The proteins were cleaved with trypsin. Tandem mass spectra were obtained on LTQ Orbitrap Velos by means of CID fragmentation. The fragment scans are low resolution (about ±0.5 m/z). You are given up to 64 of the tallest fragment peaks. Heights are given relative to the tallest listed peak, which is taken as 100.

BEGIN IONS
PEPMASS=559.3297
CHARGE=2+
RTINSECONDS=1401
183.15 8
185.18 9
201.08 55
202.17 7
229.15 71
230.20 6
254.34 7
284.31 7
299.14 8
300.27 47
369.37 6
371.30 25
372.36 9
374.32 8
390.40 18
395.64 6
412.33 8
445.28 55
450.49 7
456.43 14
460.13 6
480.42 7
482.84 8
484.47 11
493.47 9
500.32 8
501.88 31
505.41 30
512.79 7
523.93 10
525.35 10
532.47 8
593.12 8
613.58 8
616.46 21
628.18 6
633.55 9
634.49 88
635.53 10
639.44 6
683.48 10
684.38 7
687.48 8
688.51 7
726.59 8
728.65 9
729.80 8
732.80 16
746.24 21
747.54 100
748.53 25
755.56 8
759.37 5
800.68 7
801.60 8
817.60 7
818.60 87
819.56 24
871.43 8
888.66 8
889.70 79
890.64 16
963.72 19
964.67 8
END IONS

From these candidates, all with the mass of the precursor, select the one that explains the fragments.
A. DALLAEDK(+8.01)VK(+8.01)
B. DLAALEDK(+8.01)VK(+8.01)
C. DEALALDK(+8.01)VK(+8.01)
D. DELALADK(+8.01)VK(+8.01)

B (DLAALEDK(+8.01)VK(+8.01)). Matched fragment ions of the b and y series: 11 for A, 17 for B, 8 for C and 7 for D.

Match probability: 0.99
Fragment ions: a2 = 201.08; b2 = 229.15; y2 = 254.34; b3 = 300.27; b4 = 371.30; y6^2 = 374.32; y3 = 390.40; y8^2 = 445.28; a5 = 456.43; b5 = 484.47; y9^2 = 501.88; y4 = 505.41; y5-H2O = 616.46; y5 = 634.49; y5+i = 635.53; y6 = 747.54; y6+i = 748.53; y7-H2O = 800.68; y7-NH3 = 801.60; y7 = 818.60; y7+i = 819.56; y8 = 889.70; y8+i = 890.64; b9 = 963.72; b9+i = 964.67